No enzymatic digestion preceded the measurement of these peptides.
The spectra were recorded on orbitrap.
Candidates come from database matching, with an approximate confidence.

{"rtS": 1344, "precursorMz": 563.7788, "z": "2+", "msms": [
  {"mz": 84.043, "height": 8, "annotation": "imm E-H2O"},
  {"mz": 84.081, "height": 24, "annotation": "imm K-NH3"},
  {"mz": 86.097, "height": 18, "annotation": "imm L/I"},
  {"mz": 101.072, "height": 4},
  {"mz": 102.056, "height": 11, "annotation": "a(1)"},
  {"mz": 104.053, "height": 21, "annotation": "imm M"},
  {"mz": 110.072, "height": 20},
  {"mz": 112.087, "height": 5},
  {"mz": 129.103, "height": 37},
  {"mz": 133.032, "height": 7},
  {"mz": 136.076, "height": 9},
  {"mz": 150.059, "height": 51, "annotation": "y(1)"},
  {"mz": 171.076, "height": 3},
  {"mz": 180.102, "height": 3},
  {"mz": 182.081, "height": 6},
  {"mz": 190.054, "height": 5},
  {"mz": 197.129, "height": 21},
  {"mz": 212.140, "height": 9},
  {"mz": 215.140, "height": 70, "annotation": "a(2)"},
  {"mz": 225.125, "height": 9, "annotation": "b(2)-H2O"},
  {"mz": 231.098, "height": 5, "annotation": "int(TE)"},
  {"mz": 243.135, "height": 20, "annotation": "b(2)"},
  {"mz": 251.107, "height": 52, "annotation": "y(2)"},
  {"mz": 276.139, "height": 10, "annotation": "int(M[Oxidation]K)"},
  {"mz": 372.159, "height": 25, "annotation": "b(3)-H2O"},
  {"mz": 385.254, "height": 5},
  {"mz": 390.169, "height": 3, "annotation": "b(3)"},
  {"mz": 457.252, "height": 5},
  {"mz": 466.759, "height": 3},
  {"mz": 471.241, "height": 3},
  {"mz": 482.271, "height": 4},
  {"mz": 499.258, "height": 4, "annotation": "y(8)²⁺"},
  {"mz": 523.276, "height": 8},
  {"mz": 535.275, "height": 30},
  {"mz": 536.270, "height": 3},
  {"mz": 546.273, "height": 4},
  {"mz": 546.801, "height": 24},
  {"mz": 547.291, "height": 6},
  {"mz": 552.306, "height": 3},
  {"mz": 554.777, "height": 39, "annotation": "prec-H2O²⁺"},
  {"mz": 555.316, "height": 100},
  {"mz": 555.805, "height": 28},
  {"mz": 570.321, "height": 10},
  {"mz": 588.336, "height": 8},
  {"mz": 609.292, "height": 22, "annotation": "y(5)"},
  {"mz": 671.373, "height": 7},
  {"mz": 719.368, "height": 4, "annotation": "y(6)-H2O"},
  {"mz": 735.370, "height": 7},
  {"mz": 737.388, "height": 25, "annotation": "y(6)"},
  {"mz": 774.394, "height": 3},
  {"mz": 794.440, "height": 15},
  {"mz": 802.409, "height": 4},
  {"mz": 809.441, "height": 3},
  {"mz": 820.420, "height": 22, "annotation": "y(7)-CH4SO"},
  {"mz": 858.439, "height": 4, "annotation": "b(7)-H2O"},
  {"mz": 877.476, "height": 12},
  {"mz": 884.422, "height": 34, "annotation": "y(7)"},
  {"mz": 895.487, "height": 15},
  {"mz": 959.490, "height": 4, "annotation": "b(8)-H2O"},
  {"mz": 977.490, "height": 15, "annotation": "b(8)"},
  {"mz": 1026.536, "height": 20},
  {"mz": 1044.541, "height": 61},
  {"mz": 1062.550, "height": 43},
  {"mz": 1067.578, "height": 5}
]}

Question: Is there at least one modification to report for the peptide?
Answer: Yes. Modification list: oxidation on M3.

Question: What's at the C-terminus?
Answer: That is methionine (M).

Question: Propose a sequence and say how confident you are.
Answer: ELM[Oxidation]KKTETM
Match probability: 0.99